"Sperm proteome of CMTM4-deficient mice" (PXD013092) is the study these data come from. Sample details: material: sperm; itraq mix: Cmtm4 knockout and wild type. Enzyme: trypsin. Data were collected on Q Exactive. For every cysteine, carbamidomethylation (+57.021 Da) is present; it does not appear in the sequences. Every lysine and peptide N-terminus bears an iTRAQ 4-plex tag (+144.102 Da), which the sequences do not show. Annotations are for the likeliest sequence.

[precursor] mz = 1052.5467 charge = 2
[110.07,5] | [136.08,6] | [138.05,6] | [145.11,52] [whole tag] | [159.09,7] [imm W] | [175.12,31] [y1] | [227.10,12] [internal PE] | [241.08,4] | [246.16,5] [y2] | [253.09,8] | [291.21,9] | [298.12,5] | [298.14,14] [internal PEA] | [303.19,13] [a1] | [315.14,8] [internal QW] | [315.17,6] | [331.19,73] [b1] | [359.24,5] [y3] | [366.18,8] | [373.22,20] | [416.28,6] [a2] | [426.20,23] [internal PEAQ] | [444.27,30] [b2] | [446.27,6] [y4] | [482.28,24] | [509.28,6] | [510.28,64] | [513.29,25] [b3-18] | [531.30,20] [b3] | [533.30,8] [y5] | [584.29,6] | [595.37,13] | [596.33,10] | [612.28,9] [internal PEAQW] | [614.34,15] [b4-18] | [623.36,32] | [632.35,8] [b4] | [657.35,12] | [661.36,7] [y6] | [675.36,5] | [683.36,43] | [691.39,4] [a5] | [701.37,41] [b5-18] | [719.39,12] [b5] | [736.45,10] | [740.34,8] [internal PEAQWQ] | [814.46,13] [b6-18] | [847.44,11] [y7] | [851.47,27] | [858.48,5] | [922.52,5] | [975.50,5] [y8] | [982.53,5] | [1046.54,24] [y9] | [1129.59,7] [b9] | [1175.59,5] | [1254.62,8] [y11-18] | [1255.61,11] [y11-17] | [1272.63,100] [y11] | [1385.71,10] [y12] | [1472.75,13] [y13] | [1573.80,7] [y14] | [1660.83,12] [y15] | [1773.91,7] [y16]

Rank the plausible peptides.
WLSTSIPEAQWQSSLAR, 0.99

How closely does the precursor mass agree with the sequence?
Theory gives m/z 1052.5508; the error is then -3.9 ppm.

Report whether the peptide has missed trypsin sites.
No, none.